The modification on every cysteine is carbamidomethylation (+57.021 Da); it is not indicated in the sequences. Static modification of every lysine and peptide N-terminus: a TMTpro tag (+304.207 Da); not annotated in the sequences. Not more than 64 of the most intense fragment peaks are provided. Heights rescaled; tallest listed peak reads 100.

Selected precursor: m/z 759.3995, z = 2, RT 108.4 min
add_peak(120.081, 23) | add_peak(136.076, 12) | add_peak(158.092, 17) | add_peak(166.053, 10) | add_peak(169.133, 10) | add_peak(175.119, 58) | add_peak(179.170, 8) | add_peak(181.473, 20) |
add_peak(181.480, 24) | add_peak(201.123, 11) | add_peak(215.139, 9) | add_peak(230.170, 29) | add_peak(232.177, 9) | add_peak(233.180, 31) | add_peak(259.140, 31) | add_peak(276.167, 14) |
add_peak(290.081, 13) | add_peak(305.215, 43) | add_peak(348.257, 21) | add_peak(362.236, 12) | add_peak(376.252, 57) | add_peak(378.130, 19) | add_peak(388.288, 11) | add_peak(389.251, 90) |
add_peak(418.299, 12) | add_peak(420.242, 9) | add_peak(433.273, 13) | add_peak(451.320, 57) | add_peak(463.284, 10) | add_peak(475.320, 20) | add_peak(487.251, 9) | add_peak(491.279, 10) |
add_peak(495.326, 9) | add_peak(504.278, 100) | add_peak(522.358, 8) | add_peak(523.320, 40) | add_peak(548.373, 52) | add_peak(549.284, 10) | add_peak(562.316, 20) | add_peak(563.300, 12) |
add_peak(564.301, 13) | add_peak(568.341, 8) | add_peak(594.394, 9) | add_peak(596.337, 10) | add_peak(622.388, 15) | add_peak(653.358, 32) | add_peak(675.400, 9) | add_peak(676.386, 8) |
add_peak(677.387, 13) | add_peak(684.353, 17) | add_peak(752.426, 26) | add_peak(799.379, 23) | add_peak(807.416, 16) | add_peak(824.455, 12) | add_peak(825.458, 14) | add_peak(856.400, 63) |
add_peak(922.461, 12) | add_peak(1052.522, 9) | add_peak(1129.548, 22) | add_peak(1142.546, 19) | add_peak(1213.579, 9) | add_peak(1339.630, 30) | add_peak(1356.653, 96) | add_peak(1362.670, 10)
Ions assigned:
- 504.278: y4
- 389.251: y3
- 175.119: y1
- 376.252: b1
- 305.215: whole tag
- 653.358: b4
- 259.140: y2-NH3
- 752.426: b5
- 120.081: F immonium
- 1129.548: b8
- 348.257: a1
- 1142.546: y10
- 378.130: internal-FDD
- 158.092: y1-NH3
- 276.167: y2
- 433.273: b2
- 922.461: y8
- 136.076: Y immonium
- 596.337: b3
- 487.251: y4-NH3
- 568.341: a3
Possible identities:
  AGYGVFDDITR, 99%
Molecular formula: C62[13C]7H105N15[15N]2O21
Calculated monoisotopic mass: 1516.7846 Da
Intensity explained: 43%
Residues the ladder does not order: F6-D7

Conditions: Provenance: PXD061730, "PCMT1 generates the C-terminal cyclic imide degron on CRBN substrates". The study covers Homo sapiens and Mus musculus. Experimental condition: run type: fraction series; material: hippocampus; tmt channels: wild type and Crbn knockout mice (4 each); fraction: 7. enzyme=trypsin. Acquisition details: instrument Orbitrap Eclipse, fragmentation HCD.